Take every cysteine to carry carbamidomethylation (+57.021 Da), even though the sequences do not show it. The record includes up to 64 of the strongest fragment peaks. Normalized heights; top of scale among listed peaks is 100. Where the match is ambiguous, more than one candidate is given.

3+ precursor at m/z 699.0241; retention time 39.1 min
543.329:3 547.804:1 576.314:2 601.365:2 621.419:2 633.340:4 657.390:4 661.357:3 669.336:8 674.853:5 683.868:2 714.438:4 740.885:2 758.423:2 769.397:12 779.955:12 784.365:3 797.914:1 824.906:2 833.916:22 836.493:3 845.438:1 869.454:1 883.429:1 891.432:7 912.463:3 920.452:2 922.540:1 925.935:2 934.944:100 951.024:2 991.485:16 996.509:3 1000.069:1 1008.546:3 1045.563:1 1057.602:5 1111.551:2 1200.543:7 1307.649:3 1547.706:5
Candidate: IISDEGGVGRDLVDFAEFR (confidence 99%)
Elemental formula: C92H143N25O31
Theoretical neutral mass: 2094.0382 Da
Intensity explained: 69%
Backbone bonds with an ion: 11 of 18
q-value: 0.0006
Labelled peaks: 669.34 y5, 740.89 y13^2, 769.40 y14^2, 784.37 y6, 824.91 y15-H2O^2, 833.92 y15^2, 883.43 y7, 891.43 y16^2, 925.94 y17-H2O^2, 934.94 y17^2, 991.49 y18^2, 996.51 y8, 1111.55 y9, 1307.65 y11-NH3

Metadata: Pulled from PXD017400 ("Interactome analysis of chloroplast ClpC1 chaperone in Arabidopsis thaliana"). In terms of species, the sample is from Arabidopsis thaliana. Strep-Tactin XT affinity purification, SDS-PAGE, 6 gel slices per lane, in-gel trypsin digestion, nanoLC C18 100 min gradient, Q Exactive data-dependent MS/MS. The sample: material: rosette leaf, StrepTactin affinity eluate. Protein digestion was performed with trypsin. Instrument for these spectra: Q Exactive.